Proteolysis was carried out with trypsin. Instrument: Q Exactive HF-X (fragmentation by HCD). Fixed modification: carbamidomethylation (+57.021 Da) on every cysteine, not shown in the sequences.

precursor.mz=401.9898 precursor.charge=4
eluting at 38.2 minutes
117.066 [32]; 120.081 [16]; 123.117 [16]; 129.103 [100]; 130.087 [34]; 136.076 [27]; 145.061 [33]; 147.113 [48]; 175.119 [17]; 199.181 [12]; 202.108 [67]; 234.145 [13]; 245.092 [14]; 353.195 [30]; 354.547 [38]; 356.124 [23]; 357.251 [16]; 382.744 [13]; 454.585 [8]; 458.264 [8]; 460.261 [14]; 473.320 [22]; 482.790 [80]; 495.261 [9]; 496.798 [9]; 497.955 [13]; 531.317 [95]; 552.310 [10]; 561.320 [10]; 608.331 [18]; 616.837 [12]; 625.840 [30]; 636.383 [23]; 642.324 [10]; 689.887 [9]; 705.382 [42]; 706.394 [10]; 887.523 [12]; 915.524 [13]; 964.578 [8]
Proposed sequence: LIDAISKDIYGLRK [high, 90%]
Modifications: none
Elemental formula: C73H125N19O21
Theoretical neutral mass: 1603.9297 Da
Error: +0.2 ppm
Intensity explained: 31%
Backbone bonds with an ion: 6 of 13
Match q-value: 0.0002
Measured neutral mass: 1603.930 Da
Residues whose order the peaks leave open: D3-S6, K7-I9, G11-R13
Ions assigned:
y1-H2O+: 129.10
y1-NH3+: 130.09
imm(Y): 136.08
y1+: 147.11
a2+: 199.18
y12+++: 460.26
y4+: 473.32
y8++: 496.80
y13+++: 497.96
y5+: 636.38
y12++: 689.89